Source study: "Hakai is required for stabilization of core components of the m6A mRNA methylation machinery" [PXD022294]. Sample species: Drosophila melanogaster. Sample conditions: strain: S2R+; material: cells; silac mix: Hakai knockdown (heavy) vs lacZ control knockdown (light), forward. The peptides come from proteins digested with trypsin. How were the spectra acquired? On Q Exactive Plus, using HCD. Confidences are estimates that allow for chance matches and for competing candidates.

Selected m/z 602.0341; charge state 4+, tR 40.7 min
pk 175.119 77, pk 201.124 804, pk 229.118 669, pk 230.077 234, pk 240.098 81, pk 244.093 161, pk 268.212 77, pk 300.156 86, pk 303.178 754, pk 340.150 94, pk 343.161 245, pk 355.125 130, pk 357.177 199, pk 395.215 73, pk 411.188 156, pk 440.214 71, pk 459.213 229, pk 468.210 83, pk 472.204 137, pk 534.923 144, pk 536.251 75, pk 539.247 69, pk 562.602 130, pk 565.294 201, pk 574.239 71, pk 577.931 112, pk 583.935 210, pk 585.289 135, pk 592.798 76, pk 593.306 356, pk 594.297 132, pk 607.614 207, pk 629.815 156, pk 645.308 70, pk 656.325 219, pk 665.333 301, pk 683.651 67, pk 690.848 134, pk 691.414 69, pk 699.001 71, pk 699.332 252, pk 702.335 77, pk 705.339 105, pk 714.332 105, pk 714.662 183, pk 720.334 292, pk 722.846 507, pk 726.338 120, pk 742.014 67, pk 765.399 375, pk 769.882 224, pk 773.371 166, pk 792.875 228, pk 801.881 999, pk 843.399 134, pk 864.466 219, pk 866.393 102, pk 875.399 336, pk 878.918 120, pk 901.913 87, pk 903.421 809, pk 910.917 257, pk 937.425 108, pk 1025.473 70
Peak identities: 801.881 [y14++] | 201.124 [a2] | 229.118 [b2] | 722.846 [y12++] | 875.399 [y15++] | 665.333 [y11++] | 910.917 [y16++] | 343.161 [y5-NH3++] | 459.213 [y3] | 792.875 [y14-H2O++] | 769.882 [y14-CH4SO++] | 656.325 [b6] | 583.935 [y15+++] | 607.614 [y16+++] | 565.294 [y9++] | 357.177 [b3] | 773.371 [y13++] | 244.093 [int. QD] | 629.815 [y10++] | 534.923 [y14+++] | 472.204 [b4] | 585.289 [b5] | 690.848 [y12-CH4SO++] | 843.399 [y15-CH4SO++] | 878.918 [y16-CH4SO++] | 726.338 [y19+++] | 714.332 [y12-NH3++] | 866.393 [y15-H2O++] | 340.150 [b3-NH3] | 901.913 [y16-H2O++] | 300.156 [int. DLA] | 702.335 [y5] | 175.119 [y1] | 395.215 [y3-CH4SO] | 574.239 [y4] | 645.308 [y17+++] | 683.651 [y18+++]
Rank 1: VEQDLAM(ox)GTDAEGEKIKDHM(ox)R, 0.99
Modified residues: oxidation on M7 and oxidation on M20 | Molecular formula: C97H161N29O38S2 | Precursor error: +3.1 ppm | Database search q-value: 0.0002 | Source protein: Protein ROP (Rop, Q07327) | Residues: 377-397 | Precursor neutral mass: 2404.107 Da